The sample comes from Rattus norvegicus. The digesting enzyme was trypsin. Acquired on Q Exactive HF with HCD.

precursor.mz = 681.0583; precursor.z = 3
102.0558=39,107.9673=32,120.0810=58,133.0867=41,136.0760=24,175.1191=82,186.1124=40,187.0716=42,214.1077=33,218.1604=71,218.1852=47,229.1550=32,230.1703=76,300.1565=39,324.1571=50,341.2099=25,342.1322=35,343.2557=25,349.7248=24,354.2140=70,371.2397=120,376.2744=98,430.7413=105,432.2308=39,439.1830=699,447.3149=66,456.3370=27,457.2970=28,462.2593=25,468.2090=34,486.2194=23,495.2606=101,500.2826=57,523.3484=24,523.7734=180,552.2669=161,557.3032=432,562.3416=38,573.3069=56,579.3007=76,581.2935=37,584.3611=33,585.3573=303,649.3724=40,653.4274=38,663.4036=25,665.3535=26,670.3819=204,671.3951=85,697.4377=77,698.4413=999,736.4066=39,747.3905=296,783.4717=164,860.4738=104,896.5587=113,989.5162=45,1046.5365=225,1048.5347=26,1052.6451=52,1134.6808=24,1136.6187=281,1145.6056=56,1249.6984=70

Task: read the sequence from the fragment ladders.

The precursor, m/z 681.0583 with charge state 3+, has neutral mass 2040.153 Da.

The y ions, taken from the C-terminus, build up from water plus a proton (19.018):
y1 175.1191: +156.1013 = R
y3 371.2397: +196.1206 = possibly P + V (order not shown)
y4 500.2826: +129.0429 = E
y5 557.3032: +57.0206 = G
y6 670.3819: +113.0787 = L/I
y7 783.4717: +113.0898 = L/I
y8 896.5587: +113.0870 = L/I
y 1052.6451: +156.0864 = possibly R, or G + V (order not shown)
Going from the last y ion to the whole peptide (MH+): 988.52 = unidentified residues

b ladder as read from the N-terminus, with a proton (1.007) as the base:
b2 432.2308: +431.2235 = possibly A + M, or D + S, after taking off the terminal +229.16 (order not shown)
b3 579.3007: +147.0699 = F
b5 747.3905: +168.0898 = possibly A + P (order not shown)
b6 860.4738: +113.0833 = L/I
b7 989.5162: +129.0424 = E
b8 1046.5365: +57.0203 = G
b9 1145.6056: +99.0691 = V

Reading, N- to C-terminus: {431.2235}F{168.0898}LEGVLLLGE{196.1206}R (unresolved stretches are given as masses). Leu and Ile weigh the same, so both are written L.

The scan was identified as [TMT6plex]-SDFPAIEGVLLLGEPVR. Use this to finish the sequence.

The gap of 431.2235 is [TMT6plex]-SD, calculated 431.222.
The gap of 168.0898 is PA, calculated 168.090.
The gap of 196.1206 is PV, calculated 196.121.
Peptide mass: 2040.146 Da (calculated).

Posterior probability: 99%
What each peak is: 102.0558 (immonium E), 120.0810 (immonium F), 175.1191 (y_1), 230.1703 (tag ion), 300.1565 (internal-IEG), 354.2140 (y_3-NH3), 371.2397 (y_3), 432.2308 (b_2), 500.2826 (y_4), 557.3032 (y_5), 579.3007 (b_3), 670.3819 (y_6), 747.3905 (b_5), 783.4717 (y_7), 860.4738 (b_6), 896.5587 (y_8), 989.5162 (b_7), 1046.5365 (b_8), 1052.6451 (y_10), 1145.6056 (b_9)